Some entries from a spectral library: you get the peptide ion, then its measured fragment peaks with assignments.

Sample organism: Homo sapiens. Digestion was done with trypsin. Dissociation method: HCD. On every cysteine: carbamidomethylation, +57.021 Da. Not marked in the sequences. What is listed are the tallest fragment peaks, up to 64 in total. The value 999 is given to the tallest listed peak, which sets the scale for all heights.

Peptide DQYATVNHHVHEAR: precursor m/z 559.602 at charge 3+
101.072 87 immonium Q
102.056 60 immonium E
110.072 999 immonium H
129.066 212
129.103 166
130.087 68
133.061 422
136.076 279 immonium Y
146.093 80
147.113 98
155.082 64
166.061 56
175.119 210 y1
195.077 52
210.001 164
210.019 53
211.119 49
212.103 97
216.098 61 a2
226.082 94 b2-H2O
227.066 135 b2-NH3
239.114 66
240.098 228
244.093 509 b2
246.156 128 y2
247.130 73 internal-HH-CO
251.150 67
257.125 51
265.119 54
272.172 55
275.125 103 internal-HH
341.146 67
343.209 49
394.174 85
402.246 88
407.156 62 b3
443.226 74 y7²⁺
454.204 122
474.572 49
500.248 72 y8²⁺
511.935 57
512.255 128 y4
515.331 58
520.594 80
520.929 236
521.570 87
526.271 64
526.605 148
531.234 55
531.993 57
548.258 70
549.782 128 y9²⁺
556.273 53
580.945 138
600.306 341 y10²⁺
611.326 104 y5
626.819 72 y11-H2O²⁺
635.825 465 y11²⁺
642.826 57
708.845 96 y12-NH3²⁺
712.821 112
717.356 636 y12²⁺
748.386 166 y6
999.487 56 y8
Estimated confidence: confident

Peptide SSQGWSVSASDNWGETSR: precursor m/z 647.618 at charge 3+
101.071 233 immonium Q
105.066 132
120.081 69
129.102 100
130.065 167
131.082 94 internal-SA-CO
132.081 50
136.076 316
147.077 69 a2
157.061 64 b2-H2O
159.077 85 internal-SA
159.092 593 immonium W
159.112 135 internal-SV-CO
175.071 77 b2
175.120 95 y1
187.108 99 internal-SV
199.180 69
244.108 53 internal-GW
248.070 295
262.152 73 y2
270.145 147
285.119 66 b3-H2O
306.145 110
359.661 55 y6-NH3²⁺
360.151 117 b4
361.154 192
363.199 221 y3
492.233 73
492.298 209
492.621 146
518.234 110 a5
528.239 90
531.249 54 y5-H2O
546.230 93 b5
549.263 999 y5
596.747 97 y11-NH3²⁺
605.259 51 y11²⁺
633.262 61 b6
661.262 51
689.404 83
689.796 66 y13-NH3²⁺
704.329 65
718.337 100
733.385 66
735.341 230 y6
737.928 540
791.370 139
809.372 69
817.401 76
819.469 94
820.424 181
849.384 150 y7
857.946 60
930.481 50
933.506 152
947.382 55 y8-NH3
964.417 99 y8
965.405 54
1034.415 106 y9-NH3
1046.590 83
1051.442 172 y9
1122.467 53
1192.482 54 y11-NH3
1209.499 114
Estimated confidence: confident

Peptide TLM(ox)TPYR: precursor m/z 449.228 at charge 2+
142.123 17
143.119 62
169.135 12
175.120 105 y1
180.102 17
187.145 999 a2
197.128 12 b2-H2O
215.140 126 b2
233.131 10 internal-PY-CO
249.092 11 internal-M(ox)T
261.125 14 internal-PY
298.178 12 b3-CH4SO
338.185 10 y2
344.019 34
392.762 10
418.209 62 y3-NH3
435.237 165 y3
492.258 71
507.076 10
518.278 14 y4-H2O
536.285 235 y4
546.273 36
552.278 14
575.296 43
592.302 38
601.311 80
602.301 30
619.323 440 y5-CH4SO
665.307 108 y5-H2O
681.301 12
683.320 457 y5
Estimated confidence: confident

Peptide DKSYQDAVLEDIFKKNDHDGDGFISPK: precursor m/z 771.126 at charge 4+
120.080 156 immonium F
129.102 999 y1-H2O
136.075 244 immonium Y
147.113 172 y1
173.128 200 internal-IS-CO
184.108 100
185.164 383 internal-VL-CO
201.123 121 internal-IS
209.092 204
213.159 285 internal-VL
223.107 327
226.118 462 b2-H2O
226.154 213 y2-H2O
244.092 126 internal-QD
244.129 348 b2
244.165 907 y2
276.170 133 internal-FK
282.180 278
292.128 91 internal-YQ
300.191 191
313.150 133 b3-H2O
315.129 167 internal-QDA
331.160 196 b3
331.197 499 y3
358.159 156 internal-LED
369.158 103 b6²⁺
407.155 97 internal-YQD
417.245 221
478.193 92 internal-YQDA
532.271 159
565.223 113
622.285 100 b5
631.339 190 y6-NH3
648.369 277 y6
688.334 85
715.337 119 y13²⁺
737.307 167 b6
744.423 179
779.382 107 y14²⁺
808.348 224 b7
820.419 261 y8
852.917 208 y15²⁺
857.758 99
873.464 187
889.408 93 b8-H2O
907.415 271 b8
909.967 86
935.440 222 y9
966.971 158 y17²⁺
1002.510 190
1022.490 118 y18-H2O²⁺
1031.491 136 y18²⁺
1031.995 188 y18²⁺+i
1072.503 148 y10
1073.545 170
1088.035 235 y19²⁺
1130.566 687
1138.580 92
1243.654 155
1264.565 134 b11
1301.566 145 y12
1302.585 98
1330.684 436
1429.692 90
Estimated confidence: confident

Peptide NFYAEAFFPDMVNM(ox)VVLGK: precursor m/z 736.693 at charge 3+
120.082 999 immonium F
129.103 52 y1-H2O
130.087 31 y1-NH3
136.076 146 immonium Y
147.113 88 y1
186.125 46 y2-H2O
201.088 44 internal-AE
204.136 458 y2
213.088 318 internal-PD
217.098 35
234.125 455 a2
235.109 35 internal-YA
262.089 46 internal-NM(ox)
262.120 198 b2
267.151 31
272.124 43 internal-AEA
294.955 44
317.219 352 y3
333.157 35
344.129 117 internal-PDM
360.161 32
361.156 159 internal-VNM(ox)
364.156 42
367.017 158
392.995 377
408.158 50 b3-NH3
415.203 40
416.288 166 y4
425.184 264 b3
435.189 38 internal-YAEA
443.200 85 internal-PDMV
460.223 54 internal-VNM(ox)V
496.222 34 b4
515.358 48 y5
527.232 37
537.239 44
554.267 33
557.238 36 internal-PDMVN
577.818 125 y11-CH4SO²⁺
608.243 32 b5-NH3
609.818 418 y11²⁺
625.263 43 b5
651.276 35
662.395 30 y6
679.277 48 b6-NH3
683.354 51 y12²⁺
683.846 38
696.301 166 b6
711.325 40
712.434 170 y7-CH4SO
776.436 225 y7
798.354 47
803.356 44
812.512 31
826.344 130 b7-NH3
843.371 142 b7
875.502 135 y8
902.406 36
973.412 36 b8-NH3
990.431 50 b8
1006.549 117 y9
1121.576 126 y10
1154.638 186
1218.632 363 y11
Estimated confidence: confident

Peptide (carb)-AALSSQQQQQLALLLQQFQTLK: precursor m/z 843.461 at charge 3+
101.071 105 immonium Q
102.055 62
115.050 539 b1
115.251 57
119.855 54
120.080 79 immonium F
129.102 100 y1-H2O
147.112 289 y1
155.127 75
183.250 54
183.549 63
185.128 77 internal-AL
186.087 999 b2
187.144 64
201.123 241 internal-LS
227.175 125 internal-LL
229.117 365
257.123 111 internal-QQ
271.138 63
271.175 308 a3
272.159 69 internal-ALS
294.628 63
299.170 813 b3
302.194 100
342.201 127
343.628 60
355.240 65
361.242 311 y3
370.209 83 internal-QQL
386.202 259 b4
429.346 64
437.742 55 y7-H2O²⁺
471.219 107
489.303 130 y4
540.229 327
558.290 77
592.304 190
613.806 75
636.366 246 y5
649.326 264
729.354 67 b7
764.424 225 y6
803.923 61
886.468 90
892.486 534 y7
928.443 63
954.542 66
965.570 127
982.464 68
999.484 71
1005.567 531 y8
1017.508 329
1051.589 85
1093.625 242
1112.558 119
1118.649 435 y9
1131.602 84
1225.647 95
1231.724 221 y10
1288.630 87
1302.769 375 y11
1346.609 221
1415.845 71 y12
1682.120 65
Estimated confidence: confident